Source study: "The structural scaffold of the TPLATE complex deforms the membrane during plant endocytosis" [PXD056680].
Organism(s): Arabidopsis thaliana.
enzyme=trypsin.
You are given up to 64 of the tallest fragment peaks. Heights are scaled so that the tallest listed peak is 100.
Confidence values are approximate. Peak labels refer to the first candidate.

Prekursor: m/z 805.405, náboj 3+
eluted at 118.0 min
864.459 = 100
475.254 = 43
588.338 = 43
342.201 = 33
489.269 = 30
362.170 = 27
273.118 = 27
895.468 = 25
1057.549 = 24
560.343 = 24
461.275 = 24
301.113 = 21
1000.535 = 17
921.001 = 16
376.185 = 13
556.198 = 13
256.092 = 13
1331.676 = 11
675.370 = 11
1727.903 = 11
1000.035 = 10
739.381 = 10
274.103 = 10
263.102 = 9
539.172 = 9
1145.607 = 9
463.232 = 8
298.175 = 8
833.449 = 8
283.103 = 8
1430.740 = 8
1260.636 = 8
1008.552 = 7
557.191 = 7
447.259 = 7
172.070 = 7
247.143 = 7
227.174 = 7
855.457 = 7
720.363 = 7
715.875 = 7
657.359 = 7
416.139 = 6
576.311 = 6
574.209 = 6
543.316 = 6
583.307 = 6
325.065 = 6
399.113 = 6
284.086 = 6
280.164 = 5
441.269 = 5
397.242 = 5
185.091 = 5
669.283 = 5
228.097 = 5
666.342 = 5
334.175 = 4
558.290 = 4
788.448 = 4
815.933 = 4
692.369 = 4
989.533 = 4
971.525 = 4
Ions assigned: y_4 at 463.232, y_5 at 576.311, y_6 at 739.381, y_8 at 895.468, y_9 at 1008.552, y_10 at 1145.607, y_11 at 1260.636, y_12 at 1331.676, y_12^2 at 666.342, y_13 at 1430.740, y_13^2 at 715.875, y_15^2 at 815.933, y_16 at 1727.903, y_16^2 at 864.459, y_17^2 at 921.001, y_18^2 at 971.525, y_19^2 at 1000.035, y_20^2 at 1057.549, b_1 at 172.070, b_2 at 301.113, b_3 at 416.139, b_5 at 574.209, y_16-H2O^2 at 855.457, b_2-H2O at 283.103, b_2-NH3 at 284.086, b_3-NH3 at 399.113, b_5-H2O at 556.198, b_6-H2O at 669.283, a_2 at 273.118, internal PS at 185.091, internal DGT-H2O at 256.092, internal DGT at 274.103, internal IPS-H2O at 280.164, internal IPS at 298.175, internal YLG at 334.175, internal PSIV at 397.242, internal PSIVAD at 583.307, y_19^2 iso1 at 1000.535
Best candidate: [+57.0215]-NEDGTIPSIVADHIGVYLGC[+57.0215]VK [0.40] or NE[+57.0215]DGTIPSIVADHIGVYLGC[+57.0215]VK [0.40]
The peaks do not settle the modification site.